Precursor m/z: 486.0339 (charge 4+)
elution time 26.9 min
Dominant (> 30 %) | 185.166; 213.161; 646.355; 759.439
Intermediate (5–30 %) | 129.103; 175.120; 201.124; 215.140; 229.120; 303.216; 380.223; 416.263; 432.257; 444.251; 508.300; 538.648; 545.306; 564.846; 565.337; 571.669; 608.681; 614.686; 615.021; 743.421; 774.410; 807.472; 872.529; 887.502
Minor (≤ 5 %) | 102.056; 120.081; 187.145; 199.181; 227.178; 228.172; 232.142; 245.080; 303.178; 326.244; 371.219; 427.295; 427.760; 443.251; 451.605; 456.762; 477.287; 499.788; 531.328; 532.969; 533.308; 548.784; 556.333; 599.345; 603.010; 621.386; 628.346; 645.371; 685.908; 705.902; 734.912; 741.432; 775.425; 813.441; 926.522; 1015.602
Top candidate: VEVKDELLKLENVEKR
Posterior probability: 50%
Runners-up: VEVKDEIIKLENVEKR - 50%
The sequence fits with Ile and with Leu.
Precursor neutral mass: 1940.106 Da
Peak assignments (first sequence):
- 102.056: Imm-E
- 175.120: y1
- 201.124: a2
- 229.120: b2
- 303.216: y2
- 432.257: y3
- 444.251: y7²⁺
- 499.788: y8-NH3²⁺
- 508.300: y8²⁺
- 531.328: y4
- 538.648: y13³⁺
- 556.333: y9-NH3²⁺
- 564.846: y9²⁺
- 571.669: y14³⁺
- 614.686: y15³⁺
- 615.021: y15³⁺ M+1
- 621.386: y10²⁺
- 628.346: y5-NH3
- 645.371: y5
- 685.908: y11²⁺
- 705.902: b12²⁺
- 734.912: y12-NH3²⁺
- 743.421: y12²⁺
- 774.410: y6
- 807.472: y13²⁺
- 813.441: b7
- 887.502: y7
- 926.522: b8
- 1015.602: y8
Looks chimeric with: VLITELAGR/2 at m/z 486.30, with b2 213.161, y2 232.142, y3 303.178, b3 326.244, y4 416.263, b4 427.295, y5 545.306, y6 646.355, y7 759.439, y8 872.529

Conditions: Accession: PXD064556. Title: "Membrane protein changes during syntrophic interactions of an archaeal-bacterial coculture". Species in the dataset: Nitratidesulfovibrio vulgaris str. Hildenborough and Methanococcus maripaludis S2. The sample: material: whole cells; medium: CCMA medium, anaerobic, 37 °C; time: stationary phase. Digestion: trypsin. Instrument: Orbitrap Exploris 480; fragmentation: HCD.